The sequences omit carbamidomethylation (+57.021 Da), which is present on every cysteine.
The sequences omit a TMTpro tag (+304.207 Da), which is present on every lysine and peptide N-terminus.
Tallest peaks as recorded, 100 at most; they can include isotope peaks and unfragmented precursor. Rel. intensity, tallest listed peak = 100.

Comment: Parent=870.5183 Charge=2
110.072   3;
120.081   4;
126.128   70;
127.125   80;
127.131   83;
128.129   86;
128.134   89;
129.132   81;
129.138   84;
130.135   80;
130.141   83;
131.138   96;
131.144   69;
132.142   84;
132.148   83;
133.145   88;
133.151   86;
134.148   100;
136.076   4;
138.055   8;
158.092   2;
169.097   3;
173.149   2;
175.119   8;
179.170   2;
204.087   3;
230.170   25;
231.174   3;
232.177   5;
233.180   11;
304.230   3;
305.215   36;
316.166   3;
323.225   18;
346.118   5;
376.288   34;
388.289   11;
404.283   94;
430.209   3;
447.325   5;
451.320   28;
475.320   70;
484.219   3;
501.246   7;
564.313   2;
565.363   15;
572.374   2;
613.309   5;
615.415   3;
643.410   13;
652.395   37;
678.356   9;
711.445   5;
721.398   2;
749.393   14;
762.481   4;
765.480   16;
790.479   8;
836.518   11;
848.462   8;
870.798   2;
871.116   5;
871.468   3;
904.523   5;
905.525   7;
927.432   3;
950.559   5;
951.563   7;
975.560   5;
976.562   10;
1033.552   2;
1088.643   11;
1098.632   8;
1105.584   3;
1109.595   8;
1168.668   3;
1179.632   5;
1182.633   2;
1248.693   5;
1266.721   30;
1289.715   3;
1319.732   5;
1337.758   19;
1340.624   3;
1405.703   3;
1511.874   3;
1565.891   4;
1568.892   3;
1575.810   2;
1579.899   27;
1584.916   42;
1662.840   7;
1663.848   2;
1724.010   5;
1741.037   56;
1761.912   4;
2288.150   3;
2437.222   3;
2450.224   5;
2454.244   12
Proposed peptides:
* VAPAFNALSNK 99%
PTMs: only the fixed ones; Elemental formula: C67[13C]14H132N16[15N]4O21; Calculated mass: 1739.0227 Da; Matched intensity: 80%; Bond coverage: 10 of 10; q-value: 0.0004; From protein: Thioredoxin-like protein 1 (TXNL1, A0A9F2N5L5); Protein positions: 40-50; Organism: Python bivittatus; Measured neutral mass: 1739.022 Da; Order taken from the database: none
Fragment ions: 120.081 Imm-F, 126.128 tag reporter, 127.125 tag reporter, 127.131 tag reporter, 128.129 tag reporter, 128.134 tag reporter, 129.132 tag reporter, 129.138 tag reporter, 130.135 tag reporter, 130.141 tag reporter, 131.138 tag reporter, 131.144 tag reporter, 132.142 tag reporter, 132.148 tag reporter, 133.145 tag reporter, 133.151 tag reporter, 134.148 tag reporter, 169.097 int AP, 305.215 cleaved tag, 316.166 int PAF, 376.288 a1, 404.283 b1, 430.209 int PAFN, 447.325 a2, 451.320 y1, 475.320 b2, 501.246 int PAFNA, 565.363 y2, 572.374 b3, 615.415 a4, 643.410 b4, 652.395 y3, 762.481 a5, 765.480 y4, 790.479 b5, 836.518 y5, 904.523 b6, 950.559 y6, 975.560 b7, 1088.643 b8, 1168.668 y8, 1248.693 y9-NH3, 1289.715 b10, 1319.732 y10-NH3

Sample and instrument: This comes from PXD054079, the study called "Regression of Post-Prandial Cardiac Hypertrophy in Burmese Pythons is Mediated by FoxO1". This one is from Python bivittatus. Sample conditions: material: heart ventricle tissue; mixed: pooled feeding timepoints (TMT multiplex). The protease used was trypsin. Measured on Q Exactive HF-X. Fragment m/z values are singly charged equivalents where a charge could be assigned, and as recorded otherwise.